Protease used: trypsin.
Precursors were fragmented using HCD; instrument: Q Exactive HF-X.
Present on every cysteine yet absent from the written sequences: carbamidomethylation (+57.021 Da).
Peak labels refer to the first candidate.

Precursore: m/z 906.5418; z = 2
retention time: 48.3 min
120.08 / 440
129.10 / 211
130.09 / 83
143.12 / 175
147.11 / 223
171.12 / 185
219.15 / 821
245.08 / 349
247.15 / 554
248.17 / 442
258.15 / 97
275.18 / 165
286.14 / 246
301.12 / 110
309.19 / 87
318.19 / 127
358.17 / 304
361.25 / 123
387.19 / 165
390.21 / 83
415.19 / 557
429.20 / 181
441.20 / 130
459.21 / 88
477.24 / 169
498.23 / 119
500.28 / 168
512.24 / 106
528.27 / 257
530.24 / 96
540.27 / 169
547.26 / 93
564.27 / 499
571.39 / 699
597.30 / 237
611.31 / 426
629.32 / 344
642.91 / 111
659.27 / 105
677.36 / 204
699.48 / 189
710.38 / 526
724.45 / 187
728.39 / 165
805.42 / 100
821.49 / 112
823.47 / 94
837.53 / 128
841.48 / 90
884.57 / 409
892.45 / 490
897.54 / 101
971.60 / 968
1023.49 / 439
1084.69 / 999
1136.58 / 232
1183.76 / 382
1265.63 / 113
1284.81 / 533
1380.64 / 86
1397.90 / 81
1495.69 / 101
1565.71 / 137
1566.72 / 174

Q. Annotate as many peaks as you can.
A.
m/z 129.10: y1-H2O
m/z 130.09: y1-NH3
m/z 143.12: a2
m/z 147.11: y1
m/z 171.12: b2
m/z 245.08: int. DE
m/z 248.17: y2
m/z 258.15: a3
m/z 286.14: b3
m/z 358.17: int. DEL
m/z 361.25: y3
m/z 387.19: a4
m/z 415.19: b4
m/z 459.21: int. DELT
m/z 500.28: a5
m/z 528.27: b5
m/z 571.39: y5
m/z 611.31: b6-H2O
m/z 629.32: b6
m/z 642.91: y12++
m/z 699.48: y6
m/z 710.38: b7-H2O
m/z 728.39: b7
m/z 821.49: y15++
m/z 823.47: b8-H2O
m/z 841.48: b8
m/z 884.57: y8
m/z 897.54: parent-H2O++
m/z 971.60: y9
m/z 1084.69: y10
m/z 1183.76: y11
m/z 1284.81: y12
m/z 1397.90: y13

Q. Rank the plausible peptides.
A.
1) AVDELTVISGQKPLITK (99%)

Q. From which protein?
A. Large ribosomal subunit protein uL5 (rplE, A0A2R7ZU81, Carnobacterium divergens), residues 53 to 69.

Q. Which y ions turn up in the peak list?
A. y1, y2, y3, y5, y6, y8, y9, y10, y11, y12, y13 and y15.

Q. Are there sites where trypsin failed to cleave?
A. None present.

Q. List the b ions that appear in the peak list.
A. b2, b3, b4, b5, b6, b7 and b8.